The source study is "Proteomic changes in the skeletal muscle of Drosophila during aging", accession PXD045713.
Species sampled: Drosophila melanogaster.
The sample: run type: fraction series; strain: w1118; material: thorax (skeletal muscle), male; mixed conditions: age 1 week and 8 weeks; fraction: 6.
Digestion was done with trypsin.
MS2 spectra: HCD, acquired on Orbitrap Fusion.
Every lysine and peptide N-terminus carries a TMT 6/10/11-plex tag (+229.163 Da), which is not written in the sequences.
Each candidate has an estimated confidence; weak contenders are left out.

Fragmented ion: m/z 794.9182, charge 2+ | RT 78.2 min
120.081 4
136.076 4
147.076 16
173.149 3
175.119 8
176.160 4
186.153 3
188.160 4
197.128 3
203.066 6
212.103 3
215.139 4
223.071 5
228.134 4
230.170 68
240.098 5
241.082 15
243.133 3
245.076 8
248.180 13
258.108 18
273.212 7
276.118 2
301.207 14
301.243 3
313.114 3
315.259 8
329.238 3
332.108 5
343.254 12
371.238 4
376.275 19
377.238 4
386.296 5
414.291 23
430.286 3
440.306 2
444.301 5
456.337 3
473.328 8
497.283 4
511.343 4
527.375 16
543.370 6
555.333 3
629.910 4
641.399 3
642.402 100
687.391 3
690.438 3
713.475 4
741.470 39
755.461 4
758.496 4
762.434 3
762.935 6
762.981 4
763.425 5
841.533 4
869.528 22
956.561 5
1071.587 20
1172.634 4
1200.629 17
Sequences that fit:
#1 AILDVQSDELEQ	99%
Elemental formula: C65[13C]4H114N15[15N]O26 | Theoretical neutral mass: 1587.8195 Da | Mass error: +1.5 ppm | Matched intensity: 67% | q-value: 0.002 | Source protein: CP60 (Map60, Q24147) | Position in protein: 429-440 | Measured neutral mass: 1587.822 Da
Peak labels: 147.076 = y1 | 203.066 = SD internal | 215.139 = EL-CO internal | 228.134 = VQ internal | 230.170 = tag ion | 243.133 = EL internal | 245.076 = DE internal | 258.108 = y2-H2O | 273.212 = a1 | 276.118 = y2 | 301.207 = b1 | 332.108 = SDE internal | 386.296 = a2 | 414.291 = b2 | 527.375 = b3 | 642.402 = b4 | 713.475 = a5 | 741.470 = b5 | 841.533 = a6 | 869.528 = b6 | 956.561 = b7 | 1071.587 = b8 | 1172.634 = a9 | 1200.629 = b9